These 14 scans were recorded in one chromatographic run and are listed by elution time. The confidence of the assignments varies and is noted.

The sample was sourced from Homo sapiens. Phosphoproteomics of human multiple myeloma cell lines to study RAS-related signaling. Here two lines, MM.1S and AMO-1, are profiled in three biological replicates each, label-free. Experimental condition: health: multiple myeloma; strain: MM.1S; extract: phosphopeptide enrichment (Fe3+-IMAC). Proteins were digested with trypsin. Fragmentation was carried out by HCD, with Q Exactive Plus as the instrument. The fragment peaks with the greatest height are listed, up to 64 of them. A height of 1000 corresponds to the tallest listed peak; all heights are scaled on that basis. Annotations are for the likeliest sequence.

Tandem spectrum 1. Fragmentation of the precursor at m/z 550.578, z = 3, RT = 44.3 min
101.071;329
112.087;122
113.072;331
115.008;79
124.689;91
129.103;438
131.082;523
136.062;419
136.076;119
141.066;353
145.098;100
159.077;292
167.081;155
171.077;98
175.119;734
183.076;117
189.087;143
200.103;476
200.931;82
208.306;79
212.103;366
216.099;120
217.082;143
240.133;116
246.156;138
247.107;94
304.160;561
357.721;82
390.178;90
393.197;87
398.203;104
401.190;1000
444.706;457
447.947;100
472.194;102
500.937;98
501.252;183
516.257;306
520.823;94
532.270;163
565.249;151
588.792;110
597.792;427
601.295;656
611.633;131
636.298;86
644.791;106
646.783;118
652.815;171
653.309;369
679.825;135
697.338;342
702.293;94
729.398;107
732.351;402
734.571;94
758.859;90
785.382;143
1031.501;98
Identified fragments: 175.119 [y1 +R], 304.160 [y2 +E], 532.270 [y4 +VE], 565.249 [y9++], 646.783 [y10++ +Y], 159.077 [b2 +GT], 601.295 [y5-H3PO4], 729.398 [y6-H3PO4], 1031.501 [y9-H3PO4], 516.257 [y9-H3PO4++], 597.792 [y10-H3PO4++], 702.293 [y11-NH3++], 697.338 [y12-H3PO4++], 141.066 [b2-H2O], 212.103 [b3-H2O], 131.082 [a2], 200.103 [internal AQ], 216.099 [internal SQ], 101.071 [Q immonium], 112.087 [R-NH3 immonium], 136.076 [Y immonium]
Top hit: GTAQYSSQKS[Phospho]VEER
Assignment confidence: 0.98
Other candidates: none found
Chemical formula: C64H105N20O29P
Calculated mass: 1648.7094 Da

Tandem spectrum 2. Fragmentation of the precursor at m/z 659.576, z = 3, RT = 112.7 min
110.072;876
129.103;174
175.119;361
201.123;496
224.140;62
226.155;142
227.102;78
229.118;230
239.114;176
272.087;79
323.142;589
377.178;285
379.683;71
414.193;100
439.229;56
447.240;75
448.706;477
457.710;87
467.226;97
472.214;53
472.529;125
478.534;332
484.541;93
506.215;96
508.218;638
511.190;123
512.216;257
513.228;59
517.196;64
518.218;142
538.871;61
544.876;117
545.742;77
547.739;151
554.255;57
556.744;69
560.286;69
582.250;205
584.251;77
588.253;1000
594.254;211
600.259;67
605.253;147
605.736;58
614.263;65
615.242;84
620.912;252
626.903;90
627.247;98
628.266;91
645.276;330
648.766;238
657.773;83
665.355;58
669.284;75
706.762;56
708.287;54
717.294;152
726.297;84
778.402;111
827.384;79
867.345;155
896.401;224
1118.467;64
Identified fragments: 175.119 [y1 +R], 377.178 [y3 +SD], 508.218 [y4 +M], 645.276 [y5 +H], 323.142 [y5++], 379.683 [y6++ +L], 229.118 [b2 +DL], 467.226 [b4 +TH], 554.255 [b5 +S], 669.284 [b6 +D], 827.384 [y7-H3PO4], 414.193 [y7-H3PO4++], 457.710 [y8-H3PO4++], 605.736 [y10-H3PO4++], 706.762 [y12-H3PO4++], 867.345 [b8-H3PO4], 201.123 [a2], 439.229 [a4], 239.114 [internal TH], 110.072 [H immonium]
Top hit: DLTHSDS[Phospho]ESS[Phospho]LHMSDR
Assignment confidence: 0.85
Other candidates: DLTHSDSES[Phospho]S[Phospho]LHMSDR (confidence 0.10)
Localization is not certain.
Chemical formula: C71H115N23O37P2S
Calculated mass: 1975.7020 Da

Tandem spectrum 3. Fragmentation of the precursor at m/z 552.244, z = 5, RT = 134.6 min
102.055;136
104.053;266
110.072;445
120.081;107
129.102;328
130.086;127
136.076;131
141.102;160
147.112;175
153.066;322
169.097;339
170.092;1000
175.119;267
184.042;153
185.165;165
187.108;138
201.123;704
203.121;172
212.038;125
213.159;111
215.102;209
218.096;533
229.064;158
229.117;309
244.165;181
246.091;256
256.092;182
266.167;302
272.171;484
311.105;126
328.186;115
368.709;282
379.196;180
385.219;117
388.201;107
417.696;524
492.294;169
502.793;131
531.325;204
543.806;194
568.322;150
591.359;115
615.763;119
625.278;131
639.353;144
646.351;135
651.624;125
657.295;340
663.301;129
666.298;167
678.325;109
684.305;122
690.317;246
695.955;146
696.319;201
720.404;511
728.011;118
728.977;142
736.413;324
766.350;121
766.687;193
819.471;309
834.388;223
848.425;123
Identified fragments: 147.112 [y1 +K], 531.325 [y4 +DRL], 266.167 [y4++], 646.351 [y5 +D], 388.201 [y6++ +E], 695.955 [y17+++], 728.977 [y18+++ +V], 766.687 [y19+++ +L], 246.091 [b2 +NM], 129.102 [y1-H2O], 130.086 [y1-NH3], 379.196 [y6-H2O++], 229.064 [b2-NH3], 218.096 [a2], 328.186 [internal VDL], 385.219 [internal DRL], 102.055 [E immonium], 104.053 [M immonium], 110.072 [H immonium]
Top hit: NMVDLVNTHHLHS[Phospho]SSDDEDDRLK
Assignment confidence: 0.35
Other candidates: NMVDLVNTHHLHSS[Phospho]SDDEDDRLK (confidence 0.20); NMVDLVNTHHLHSSS[Phospho]DDEDDRLK (confidence 0.20); NMVDLVNT[Phospho]HHLHSSSDDEDDRLK (confidence 0.10)
Localization is not certain.

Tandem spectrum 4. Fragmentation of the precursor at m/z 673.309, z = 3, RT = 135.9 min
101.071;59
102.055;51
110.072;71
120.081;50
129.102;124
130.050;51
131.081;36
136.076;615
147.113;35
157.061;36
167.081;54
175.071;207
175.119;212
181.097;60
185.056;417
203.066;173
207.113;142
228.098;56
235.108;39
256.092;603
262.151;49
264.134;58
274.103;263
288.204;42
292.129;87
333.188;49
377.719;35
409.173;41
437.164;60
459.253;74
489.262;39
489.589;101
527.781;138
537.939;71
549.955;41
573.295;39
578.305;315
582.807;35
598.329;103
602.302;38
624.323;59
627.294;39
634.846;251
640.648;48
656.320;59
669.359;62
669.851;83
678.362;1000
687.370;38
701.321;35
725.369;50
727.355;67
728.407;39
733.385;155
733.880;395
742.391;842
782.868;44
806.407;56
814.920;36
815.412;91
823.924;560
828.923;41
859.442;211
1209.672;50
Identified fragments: 175.119 [y1 +R], 262.151 [y2 +S], 333.188 [y3 +A], 627.294 [y10++], 727.355 [y12++ +SI], 203.066 [b2 +DS], 274.103 [b3 +A], 437.164 [b4 +Y], 598.329 [y6-H3PO4], 377.719 [y7-H3PO4++], 459.253 [y8-H3PO4++], 527.781 [y9-H3PO4++], 578.305 [y10-H3PO4++], 634.846 [y11-H3PO4++], 678.362 [y12-H3PO4++], 742.391 [y13-H3PO4++], 782.868 [y13-NH3++], 823.924 [y14-H3PO4++], 859.442 [y15-H3PO4++], 185.056 [b2-H2O], 256.092 [b3-H2O], 175.071 [a2], 409.173 [a4], 640.648 [precursor-H3PO4+++], 207.113 [internal AY-CO], 235.108 [internal AY], 264.134 [internal YQ-CO], 292.129 [internal YQ], 101.071 [Q immonium], 110.072 [H immonium], 136.076 [Y immonium]
Top hit: DSAYQSITHYRPVS[Phospho]ASR
Assignment confidence: 0.99
Other candidates: none found
Chemical formula: C83H129N26O31P
Calculated mass: 2016.9055 Da

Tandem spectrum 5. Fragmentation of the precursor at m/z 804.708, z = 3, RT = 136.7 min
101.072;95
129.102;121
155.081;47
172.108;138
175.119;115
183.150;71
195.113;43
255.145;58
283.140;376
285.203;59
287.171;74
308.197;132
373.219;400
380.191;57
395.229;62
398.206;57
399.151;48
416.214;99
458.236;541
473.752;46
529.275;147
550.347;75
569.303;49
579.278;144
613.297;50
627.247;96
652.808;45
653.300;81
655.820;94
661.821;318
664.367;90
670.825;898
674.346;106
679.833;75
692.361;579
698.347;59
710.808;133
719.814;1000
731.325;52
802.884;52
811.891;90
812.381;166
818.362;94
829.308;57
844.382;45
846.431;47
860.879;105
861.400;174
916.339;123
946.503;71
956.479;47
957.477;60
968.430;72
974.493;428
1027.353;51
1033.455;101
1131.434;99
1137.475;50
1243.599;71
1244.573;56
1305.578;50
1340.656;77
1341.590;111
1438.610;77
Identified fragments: 175.119 [y1 +R], 373.219 [y3 +PT], 627.247 [y5 +SS[Phospho]], 829.308 [y7 +SD], 916.339 [y8 +S], 1131.434 [y10 +SQ], 1438.610 [y13 +PPL], 719.814 [y13++], 860.879 [y16++ +PGQ], 287.171 [b3 +TGK], 416.214 [b4 +E], 579.278 [b5 +Y], 692.361 [b6 +I], 846.431 [b8 +PG], 974.493 [b9 +Q], 529.275 [y5-H3PO4], 731.325 [y7-H3PO4], 818.362 [y8-H3PO4], 1033.455 [y10-H3PO4], 1243.599 [y12-H3PO4], 670.825 [y13-H3PO4++], 710.808 [y13-H2O++], 811.891 [y16-H3PO4++], 398.206 [b4-H2O], 674.346 [b6-H2O], 956.479 [b9-H2O], 664.367 [a6], 946.503 [a9], 155.081 [internal PG], 195.113 [internal PP], 283.140 [internal PGQ], 308.197 [internal PPL], 380.191 [internal PGQP], 395.229 [internal PPLS], 101.072 [Q immonium]
Top hit: TGKEYIPGQPPLSQSSDSS[Phospho]PTR
Assignment confidence: 0.75
Other candidates: TGKEYIPGQPPLSQSSDS[Phospho]SPTR (confidence 0.25)
Localization is not certain.

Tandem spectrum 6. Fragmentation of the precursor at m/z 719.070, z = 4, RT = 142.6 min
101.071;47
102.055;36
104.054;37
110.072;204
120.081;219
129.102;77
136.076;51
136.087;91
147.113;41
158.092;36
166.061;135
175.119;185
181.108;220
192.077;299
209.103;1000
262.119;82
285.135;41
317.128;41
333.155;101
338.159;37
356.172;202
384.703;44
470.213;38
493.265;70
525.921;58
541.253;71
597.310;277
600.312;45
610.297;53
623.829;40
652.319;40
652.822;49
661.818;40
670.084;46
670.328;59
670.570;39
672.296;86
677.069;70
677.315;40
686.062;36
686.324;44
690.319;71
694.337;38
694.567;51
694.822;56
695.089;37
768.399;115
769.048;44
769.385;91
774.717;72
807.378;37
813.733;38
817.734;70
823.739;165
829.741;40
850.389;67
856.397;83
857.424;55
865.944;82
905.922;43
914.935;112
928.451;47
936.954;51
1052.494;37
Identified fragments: 175.119 [y1 +R], 597.310 [y5], 525.921 [y13+++], 209.103 [b2 +AH], 356.172 [b3 +F], 470.213 [b4 +N], 541.253 [b5 +A], 672.296 [b6 +M], 158.092 [y1-NH3], 914.935 [y16-H3PO4++], 1052.494 [y18-H3PO4++], 338.159 [b3-H2O], 181.108 [a2], 694.567 [precursor-H3PO4++++], 262.119 [internal FN], 285.135 [internal HF], 317.128 [internal NAM], 333.155 [internal FNA], 101.071 [Q immonium], 104.054 [M immonium], 110.072 [H immonium], 120.081 [F immonium], 694.822 [precursor-H3PO4++++ isotope]
Top hit: AHFNAMFQPSS[Phospho]PTRRPGFS[Phospho]PTSHR
Assignment confidence: 0.50
Other candidates: AHFNAMFQPS[Phospho]SPTRRPGFS[Phospho]PTSHR (confidence 0.15); AHFNAMFQPS[Phospho]S[Phospho]PTRRPGFSPTSHR (confidence 0.10)
Localization is not certain.

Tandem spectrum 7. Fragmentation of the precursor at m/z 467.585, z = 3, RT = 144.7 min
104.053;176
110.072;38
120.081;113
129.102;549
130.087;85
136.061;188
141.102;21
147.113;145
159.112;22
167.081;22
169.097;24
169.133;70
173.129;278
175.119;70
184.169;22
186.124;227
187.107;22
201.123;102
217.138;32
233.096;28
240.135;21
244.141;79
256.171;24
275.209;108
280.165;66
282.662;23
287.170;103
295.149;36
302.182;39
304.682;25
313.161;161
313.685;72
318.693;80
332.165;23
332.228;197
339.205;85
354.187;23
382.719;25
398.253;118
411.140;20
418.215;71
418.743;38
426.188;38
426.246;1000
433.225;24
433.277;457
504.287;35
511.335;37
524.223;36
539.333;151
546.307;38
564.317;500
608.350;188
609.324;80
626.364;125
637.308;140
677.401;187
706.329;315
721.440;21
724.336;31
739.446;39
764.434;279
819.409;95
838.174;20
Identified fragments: 147.113 [y1 +K], 275.209 [y2 +K], 332.228 [y3 +G], 433.277 [y4 +T], 564.317 [y5 +M], 282.662 [y5++], 677.401 [y6 +L], 339.205 [y6++], 764.434 [y7 +S], 382.719 [y7++], 244.141 [b2 +RS], 411.140 [b3 +S[Phospho]], 524.223 [b4 +L], 637.308 [b5 +L], 724.336 [b6 +S], 129.102 [y1-H2O], 130.087 [y1-NH3], 546.307 [y5-H2O], 313.161 [b3-H3PO4], 426.246 [b4-H3PO4], 539.333 [b5-H3PO4], 626.364 [b6-H3PO4], 706.329 [b6-H2O], 313.685 [b6-H3PO4++], 739.446 [b7-H3PO4], 819.409 [b7-H2O], 173.129 [internal LS-CO], 186.124 [internal GK], 201.123 [internal LS], 233.096 [internal MT], 287.170 [internal TGK], 332.165 [internal SLM], 418.215 [internal MTGK], 104.053 [M immonium]
Top hit: RSS[Phospho]LLSLMTGKK
Assignment confidence: 0.90
Other candidates: RS[Phospho]SLLSLMTGKK (confidence 0.05)
Localization is not certain.
Chemical formula: C56H106N17O20PS
Calculated mass: 1399.7258 Da

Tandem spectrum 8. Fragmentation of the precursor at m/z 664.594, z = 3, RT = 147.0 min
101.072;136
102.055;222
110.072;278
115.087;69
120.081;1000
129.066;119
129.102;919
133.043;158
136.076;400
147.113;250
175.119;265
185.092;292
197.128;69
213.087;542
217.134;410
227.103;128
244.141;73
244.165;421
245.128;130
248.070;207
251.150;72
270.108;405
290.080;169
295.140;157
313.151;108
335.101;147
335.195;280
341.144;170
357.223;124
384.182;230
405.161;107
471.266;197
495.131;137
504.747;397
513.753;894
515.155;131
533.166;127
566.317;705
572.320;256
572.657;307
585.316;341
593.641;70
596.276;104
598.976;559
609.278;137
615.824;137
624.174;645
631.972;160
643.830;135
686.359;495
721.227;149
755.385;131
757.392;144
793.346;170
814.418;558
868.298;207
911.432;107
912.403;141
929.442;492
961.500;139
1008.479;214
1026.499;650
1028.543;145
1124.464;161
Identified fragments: 175.119 [y1 +R], 1124.464 [y10], 248.070 [b2 +C[Carbamidomethyl]S], 335.101 [b3 +S], 495.131 [b4 +C[Carbamidomethyl]], 624.174 [b5 +E], 721.227 [b6 +P], 868.298 [b7 +F], 244.141 [y2-H3PO4], 357.223 [y3-H3PO4], 471.266 [y4-H3PO4], 585.316 [y5-H3PO4], 686.359 [y6-H3PO4], 757.392 [y7-H3PO4], 814.418 [y8-H3PO4], 929.442 [y9-H3PO4], 1026.499 [y10-H3PO4], 513.753 [y10-H3PO4++], 133.043 [a1], 101.072 [internal GA-CO], 129.066 [internal GA], 185.092 [internal PD-CO], 213.087 [internal PD], 217.134 [internal PF-CO], 227.103 [internal EP], 245.128 [internal PF], 270.108 [internal PDG], 290.080 [internal C[Carbamidomethyl]E], 341.144 [internal PDGA], 102.055 [E immonium], 120.081 [F immonium]
Top hit: C[Carbamidomethyl]SSC[Carbamidomethyl]EPFPDGATNNLS[Phospho]R
Assignment confidence: 0.99
Other candidates: none found
Chemical formula: C76H119N24O33PS2
Calculated mass: 1990.7550 Da

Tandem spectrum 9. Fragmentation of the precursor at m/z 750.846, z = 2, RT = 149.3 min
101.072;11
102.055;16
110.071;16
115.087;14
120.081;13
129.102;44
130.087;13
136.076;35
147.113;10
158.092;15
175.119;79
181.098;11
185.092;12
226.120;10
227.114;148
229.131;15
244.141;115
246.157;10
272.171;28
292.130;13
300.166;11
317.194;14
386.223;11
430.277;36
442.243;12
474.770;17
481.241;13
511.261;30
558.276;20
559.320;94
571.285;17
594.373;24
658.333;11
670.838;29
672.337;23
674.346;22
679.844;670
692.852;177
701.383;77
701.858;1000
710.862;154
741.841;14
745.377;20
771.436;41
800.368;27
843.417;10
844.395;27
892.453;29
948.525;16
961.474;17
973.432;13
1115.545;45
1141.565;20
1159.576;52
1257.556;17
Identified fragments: 175.119 [y1 +R], 246.157 [y2 +A], 317.194 [y3 +A], 430.277 [y4 +L], 559.320 [y5 +E], 674.346 [y6 +D], 892.453 [y8 +FA], 1257.556 [y11 +PTS[Phospho]], 244.141 [b2 +SR], 442.243 [b4 +PT], 158.092 [y1-NH3], 229.131 [y2-NH3], 300.166 [y3-NH3], 961.474 [y9-H3PO4], 481.241 [y9-H3PO4++], 1159.576 [y11-H3PO4], 227.114 [b2-NH3], 511.261 [b5-H3PO4], 658.333 [b6-H3PO4], 844.395 [b8-H3PO4], 973.432 [b9-H3PO4], 701.858 [precursor-H3PO4++], 741.841 [precursor-H2O++], 102.055 [E immonium], 120.081 [F immonium]
Top hit: SRPTS[Phospho]FADELAAR
Assignment confidence: 0.99
Other candidates: none found
Chemical formula: C60H98N19O24P
Calculated mass: 1499.6770 Da

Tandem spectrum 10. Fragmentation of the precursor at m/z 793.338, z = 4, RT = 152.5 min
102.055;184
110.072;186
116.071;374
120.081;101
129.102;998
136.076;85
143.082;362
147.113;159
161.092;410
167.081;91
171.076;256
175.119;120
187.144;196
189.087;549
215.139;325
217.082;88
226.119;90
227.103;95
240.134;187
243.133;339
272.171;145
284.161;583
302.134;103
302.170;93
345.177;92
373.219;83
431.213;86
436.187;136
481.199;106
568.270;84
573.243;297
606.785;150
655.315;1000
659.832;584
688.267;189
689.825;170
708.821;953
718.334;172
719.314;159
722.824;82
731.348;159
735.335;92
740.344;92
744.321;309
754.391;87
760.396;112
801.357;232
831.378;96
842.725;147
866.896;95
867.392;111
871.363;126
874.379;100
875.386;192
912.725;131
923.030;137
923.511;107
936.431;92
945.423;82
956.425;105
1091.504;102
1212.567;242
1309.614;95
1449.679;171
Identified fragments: 147.113 [y1 +K], 436.187 [y3 +C[Carbamidomethyl]E], 573.243 [y4 +H], 688.267 [y5 +D], 801.357 [y6 +I], 1212.567 [y10], 606.785 [y10++], 1309.614 [y11 +P], 655.315 [y11++], 189.087 [b2 +ST], 302.170 [b3 +L], 431.213 [b4 +E], 129.102 [y1-H2O], 689.825 [y12-H3PO4++], 740.344 [y13-H3PO4++], 171.076 [b2-H2O], 284.161 [b3-H2O], 161.092 [a2], 302.134 [internal AET], 345.177 [internal SEK], 102.055 [E immonium], 110.072 [H immonium]
Top hit: STLESEKPGS[Phospho]PEAAETS[Phospho]PPSNIIDHC[Carbamidomethyl]EK
Assignment confidence: 0.80
Other candidates: STLES[Phospho]EKPGSPEAAETS[Phospho]PPSNIIDHC[Carbamidomethyl]EK (confidence 0.05)
Localization is not certain.

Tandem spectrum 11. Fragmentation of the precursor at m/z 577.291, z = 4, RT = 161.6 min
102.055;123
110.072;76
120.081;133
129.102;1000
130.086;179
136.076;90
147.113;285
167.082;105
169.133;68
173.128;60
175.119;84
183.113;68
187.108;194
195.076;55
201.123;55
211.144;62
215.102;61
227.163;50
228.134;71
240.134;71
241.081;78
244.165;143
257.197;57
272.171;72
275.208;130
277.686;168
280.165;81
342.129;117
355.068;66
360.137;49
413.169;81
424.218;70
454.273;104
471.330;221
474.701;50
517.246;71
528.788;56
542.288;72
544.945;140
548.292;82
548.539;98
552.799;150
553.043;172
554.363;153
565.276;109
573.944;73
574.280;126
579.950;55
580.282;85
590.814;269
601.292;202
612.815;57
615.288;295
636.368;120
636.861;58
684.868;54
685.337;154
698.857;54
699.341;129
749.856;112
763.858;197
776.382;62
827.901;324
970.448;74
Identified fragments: 147.113 [y1 +K], 275.208 [y2 +K], 471.330 [y4 +PV], 827.901 [b16++], 129.102 [y1-H2O], 130.086 [y1-NH3], 257.197 [y2-H2O], 554.363 [y5-H3PO4], 277.686 [y5-H3PO4++], 552.799 [precursor-H3PO4++++], 240.134 [internal APA], 102.055 [E immonium]
Top hit: SETAPLAPT[Phospho]IPAPAEKT[Phospho]PVKK
Assignment confidence: 0.45
Other candidates: S[Phospho]ETAPLAPTIPAPAEKT[Phospho]PVKK (confidence 0.10); SET[Phospho]APLAPTIPAPAEKT[Phospho]PVKK (confidence 0.05)
Localization is not certain.

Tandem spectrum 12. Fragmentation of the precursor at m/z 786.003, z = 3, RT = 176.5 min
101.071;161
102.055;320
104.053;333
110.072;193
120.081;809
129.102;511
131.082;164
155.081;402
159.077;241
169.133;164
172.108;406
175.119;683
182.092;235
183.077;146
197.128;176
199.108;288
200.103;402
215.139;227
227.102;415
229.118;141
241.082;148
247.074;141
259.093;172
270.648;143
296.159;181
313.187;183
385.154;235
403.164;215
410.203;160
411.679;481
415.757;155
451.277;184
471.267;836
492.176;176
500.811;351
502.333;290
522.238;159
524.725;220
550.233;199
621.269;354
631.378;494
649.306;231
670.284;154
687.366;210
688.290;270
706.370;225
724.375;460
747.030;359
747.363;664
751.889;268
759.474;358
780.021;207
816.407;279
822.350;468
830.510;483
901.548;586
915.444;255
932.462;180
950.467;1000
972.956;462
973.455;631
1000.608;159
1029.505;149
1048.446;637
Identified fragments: 175.119 [y1 +R], 471.267 [y5], 822.350 [y8 +PSS[Phospho]], 411.679 [y8++], 1048.446 [y10 +PE], 524.725 [y10++], 159.077 [b2 +SA], 492.176 [b5 +MDS], 688.290 [b7 +PV], 270.648 [y6-H3PO4++], 724.375 [y8-H3PO4], 403.164 [y8-NH3++], 950.467 [y10-H3PO4], 670.284 [b7-H2O], 131.082 [a2], 200.103 [internal GAA], 550.233 [internal PASM[Oxidation]F], 621.269 [internal PASM[Oxidation]FA], 102.055 [E immonium], 104.053 [M immonium], 120.081 [F immonium]
Top hit: SAMDSPVPASM[Oxidation]FAPEPSS[Phospho]PGAAR
Assignment confidence: 0.85
Other candidates: SAMDSPVPASM[Oxidation]FAPEPS[Phospho]SPGAAR (confidence 0.05)
Localization is not certain.
Chemical formula: C96H151N26O37PS2
Calculated mass: 2354.9912 Da

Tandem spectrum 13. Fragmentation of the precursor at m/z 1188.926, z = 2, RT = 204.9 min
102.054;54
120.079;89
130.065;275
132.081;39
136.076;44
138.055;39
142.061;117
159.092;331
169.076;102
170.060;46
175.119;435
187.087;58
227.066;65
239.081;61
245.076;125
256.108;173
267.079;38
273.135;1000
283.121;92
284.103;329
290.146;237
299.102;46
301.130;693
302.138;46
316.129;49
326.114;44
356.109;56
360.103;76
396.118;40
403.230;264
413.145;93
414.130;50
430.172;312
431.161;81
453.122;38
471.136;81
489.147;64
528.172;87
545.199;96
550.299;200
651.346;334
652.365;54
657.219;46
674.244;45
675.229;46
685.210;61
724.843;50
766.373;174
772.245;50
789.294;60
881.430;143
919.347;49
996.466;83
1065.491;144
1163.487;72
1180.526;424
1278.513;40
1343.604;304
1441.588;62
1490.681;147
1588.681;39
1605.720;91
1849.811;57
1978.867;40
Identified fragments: 175.119 [y1 +R], 290.146 [y2 +D], 403.230 [y3 +L], 550.299 [y4 +F], 651.346 [y5 +T], 766.373 [y6 +D], 301.130 [b2 +NW], 430.172 [b3 +E], 545.199 [b4 +D], 674.244 [b5 +E], 283.121 [b2-H2O], 284.103 [b2-NH3], 413.145 [b3-NH3], 528.172 [b4-NH3], 657.219 [b5-NH3], 772.245 [b6-NH3], 273.135 [a2], 227.066 [internal ED-H2O], 245.076 [internal ED], 316.129 [internal WE], 360.103 [internal DED], 489.147 [internal EDED], 102.054 [E immonium], 120.079 [F immonium], 136.076 [Y immonium], 159.092 [W immonium]
Top hit: NWEDEDFYDS[Phospho]DDDTFLDR
Assignment confidence: 0.90
Other candidates: NWEDEDFY[Phospho]DSDDDTFLDR (confidence 0.10)
Localization is not certain.
Chemical formula: C99H130N23O44P
Calculated mass: 2375.8380 Da

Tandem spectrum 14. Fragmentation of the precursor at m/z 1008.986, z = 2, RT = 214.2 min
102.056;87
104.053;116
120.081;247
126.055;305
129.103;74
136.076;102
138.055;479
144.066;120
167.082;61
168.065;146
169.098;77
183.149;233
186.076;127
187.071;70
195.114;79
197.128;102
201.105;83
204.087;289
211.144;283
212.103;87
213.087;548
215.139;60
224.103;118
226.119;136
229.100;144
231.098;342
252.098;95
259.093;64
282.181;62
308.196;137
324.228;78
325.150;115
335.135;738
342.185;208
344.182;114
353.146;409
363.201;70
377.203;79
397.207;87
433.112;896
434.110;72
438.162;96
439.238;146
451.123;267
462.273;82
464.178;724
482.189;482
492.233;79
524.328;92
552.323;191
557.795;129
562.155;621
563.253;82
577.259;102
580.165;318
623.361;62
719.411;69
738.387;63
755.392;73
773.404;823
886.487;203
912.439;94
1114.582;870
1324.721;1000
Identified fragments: 377.203 [y3 +TEK], 492.233 [y4 +D], 773.404 [y7 +PLA], 886.487 [y8 +L], 1114.582 [y10 +PM], 557.795 [y10++], 1324.721 [y12 +PL], 719.411 [y13++ +I], 451.123 [b4], 580.165 [b5 +E], 129.103 [y1-H2O], 755.392 [y7-H2O], 252.098 [b3-H3PO4], 353.146 [b4-H3PO4], 433.112 [b4-H2O], 482.189 [b5-H3PO4], 562.155 [b5-H2O], 183.149 [internal IP-CO], 187.071 [internal AD], 201.105 [internal PM-CO], 211.144 [internal IP], 213.087 [internal TE-H2O], 229.100 [internal PM], 231.098 [internal TE], 282.181 [internal PLA], 308.196 [internal PLP], 324.228 [internal IPL], 342.185 [internal LPM], 344.182 [internal TEI], 397.207 [internal PLAD], 439.238 [internal PLPM], 552.323 [internal PLPML], 623.361 [internal PMLPLA], 102.056 [E immonium], 104.053 [M immonium]
Top hit: [Gln->pyro-Glu]-QS[Phospho]ATEIPLPMLPLADTEK
Assignment confidence: 0.95
Other candidates: none found
Chemical formula: C86H142N19O32PS
Calculated mass: 2015.9527 Da